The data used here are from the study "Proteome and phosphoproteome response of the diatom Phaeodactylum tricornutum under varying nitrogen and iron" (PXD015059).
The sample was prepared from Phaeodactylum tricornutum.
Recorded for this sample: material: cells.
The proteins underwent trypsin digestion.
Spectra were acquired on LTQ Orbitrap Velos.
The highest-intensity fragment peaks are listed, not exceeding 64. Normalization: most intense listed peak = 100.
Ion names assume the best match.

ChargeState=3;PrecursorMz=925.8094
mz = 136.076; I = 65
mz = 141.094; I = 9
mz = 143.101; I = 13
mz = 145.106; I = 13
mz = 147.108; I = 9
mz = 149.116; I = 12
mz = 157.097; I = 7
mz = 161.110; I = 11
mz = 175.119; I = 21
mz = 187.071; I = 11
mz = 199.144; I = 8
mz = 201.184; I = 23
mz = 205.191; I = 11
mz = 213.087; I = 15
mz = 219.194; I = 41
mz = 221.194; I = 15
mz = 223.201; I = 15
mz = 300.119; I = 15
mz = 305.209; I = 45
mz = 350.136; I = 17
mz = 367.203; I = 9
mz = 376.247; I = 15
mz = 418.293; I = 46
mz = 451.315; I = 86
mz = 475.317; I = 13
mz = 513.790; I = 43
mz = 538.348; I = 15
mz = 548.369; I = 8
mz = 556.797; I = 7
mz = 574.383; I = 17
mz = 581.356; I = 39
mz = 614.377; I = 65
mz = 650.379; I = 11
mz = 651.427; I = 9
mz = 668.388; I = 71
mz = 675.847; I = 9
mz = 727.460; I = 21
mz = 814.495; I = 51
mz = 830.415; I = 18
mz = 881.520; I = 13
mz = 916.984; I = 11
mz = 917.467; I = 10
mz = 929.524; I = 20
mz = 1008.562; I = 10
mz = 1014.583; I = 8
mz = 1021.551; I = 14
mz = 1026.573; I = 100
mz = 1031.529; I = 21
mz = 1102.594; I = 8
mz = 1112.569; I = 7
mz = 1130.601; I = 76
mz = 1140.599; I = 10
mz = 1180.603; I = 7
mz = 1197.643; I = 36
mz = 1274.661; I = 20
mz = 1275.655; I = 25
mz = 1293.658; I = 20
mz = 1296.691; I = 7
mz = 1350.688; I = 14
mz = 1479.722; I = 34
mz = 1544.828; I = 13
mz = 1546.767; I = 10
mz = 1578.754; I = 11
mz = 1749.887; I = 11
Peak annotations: 136.076 imm. Y | 157.097 VG internal | 187.071 GE internal | 213.087 PD internal | 300.119 PDS internal | 305.209 whole tag | 418.293 b1 | 451.315 y1 | 513.790 y6(2+) | 581.356 b2 | 614.377 y2 | 650.379 b3-H2O | 668.388 b3 | 727.460 y3 | 814.495 y4 | 929.524 y5 | 1008.562 y6-H2O | 1026.573 y6 | 1031.529 b6 | 1130.601 b7 | 1180.603 y8-NH3 | 1197.643 y8 | 1275.655 b8-H2O | 1293.658 b8 | 1296.691 y9 | 1350.688 b9 | 1479.722 b10
Proposed sequence: (itraq8)-LYSP(ox)YSVYGEVGNPDSLYK(itraq8) [70%]